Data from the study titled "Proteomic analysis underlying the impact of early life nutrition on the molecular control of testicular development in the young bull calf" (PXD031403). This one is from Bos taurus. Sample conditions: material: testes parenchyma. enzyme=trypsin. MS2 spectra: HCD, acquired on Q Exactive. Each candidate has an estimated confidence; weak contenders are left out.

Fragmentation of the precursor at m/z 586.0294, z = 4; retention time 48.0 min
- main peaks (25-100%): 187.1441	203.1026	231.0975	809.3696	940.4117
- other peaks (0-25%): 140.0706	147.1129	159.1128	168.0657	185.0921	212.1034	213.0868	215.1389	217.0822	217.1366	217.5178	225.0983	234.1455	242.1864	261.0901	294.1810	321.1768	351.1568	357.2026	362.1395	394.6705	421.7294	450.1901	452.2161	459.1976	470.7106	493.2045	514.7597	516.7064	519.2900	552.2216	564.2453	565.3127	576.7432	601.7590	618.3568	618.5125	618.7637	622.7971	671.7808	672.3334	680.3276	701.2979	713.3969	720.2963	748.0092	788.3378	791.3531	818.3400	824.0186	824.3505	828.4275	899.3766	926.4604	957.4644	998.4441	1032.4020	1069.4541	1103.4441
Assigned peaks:
- 519.2900: y(5)
- 618.3568: y(6) +V
- 421.7294: y(8)²⁺ +SH
- 957.4644: y(9) +D
- 514.7597: y(10)²⁺ +A
- 622.7971: y(12)²⁺ +SE
- 672.3334: y(13)²⁺ +V
- 748.0092: y(21)³⁺
- 899.3766: b(8)
- 450.1901: b(8)²⁺
- 998.4441: b(9) +V
- 159.1128: a(2)
Candidate: VSESHTEEVVSEADSHVSGISR
Confidence in the match: fairly confident, 90%
Modifications: none; Error: +2.4 ppm; Matched intensity: 15%; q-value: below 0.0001
Likely also present: TEMEDLMSSK [z=2] - y(1) 147.1129, b(2) 231.0975, y(2) 234.1455, y(3) 321.1768, b(3) 362.1395, y(4) 452.2161, y(6) 680.3276, y(7) 809.3696, y(8) 940.4117, y(9) 1069.4541